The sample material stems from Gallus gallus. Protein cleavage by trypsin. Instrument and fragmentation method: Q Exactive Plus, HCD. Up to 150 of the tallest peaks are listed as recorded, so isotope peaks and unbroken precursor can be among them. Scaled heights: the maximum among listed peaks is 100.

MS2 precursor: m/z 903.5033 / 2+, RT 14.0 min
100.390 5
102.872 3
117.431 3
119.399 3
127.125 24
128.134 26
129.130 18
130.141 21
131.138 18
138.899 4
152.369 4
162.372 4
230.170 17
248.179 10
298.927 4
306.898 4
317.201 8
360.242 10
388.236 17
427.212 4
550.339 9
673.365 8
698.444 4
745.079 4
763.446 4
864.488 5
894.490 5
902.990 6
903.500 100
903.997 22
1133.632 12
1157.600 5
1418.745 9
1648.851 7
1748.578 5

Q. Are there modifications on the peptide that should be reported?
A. Yes. What should be reported: a TMT 6/10/11-plex tag on the N-terminus and a TMT 6/10/11-plex tag on K14.

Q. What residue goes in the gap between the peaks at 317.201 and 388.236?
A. Subtraction gives 71.035, which matches the residue mass of alanine (A) (71.037).

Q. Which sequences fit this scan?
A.
1) (+229.16)-SAPTSPTATNVSSK(+229.16)	99%

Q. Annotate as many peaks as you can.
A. precursor++ at 903.500, reporter at 128.134, reporter at 127.125, precursor++ 13C at 903.997, reporter at 130.141, reporter at 129.130, reporter at 131.138, b2 at 388.236, whole tag at 230.170, y9 at 1133.632, a2 at 360.242, y12 at 1418.745, y3 at 550.339, b1 at 317.201, b5 at 673.365, y6 at 864.488, b10 at 1157.600, precursor-H2O++ at 894.490, y5 at 763.446

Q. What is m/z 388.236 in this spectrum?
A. What appears at m/z 388.236 is b2, namely the first 2 residues (SA), charge 1+.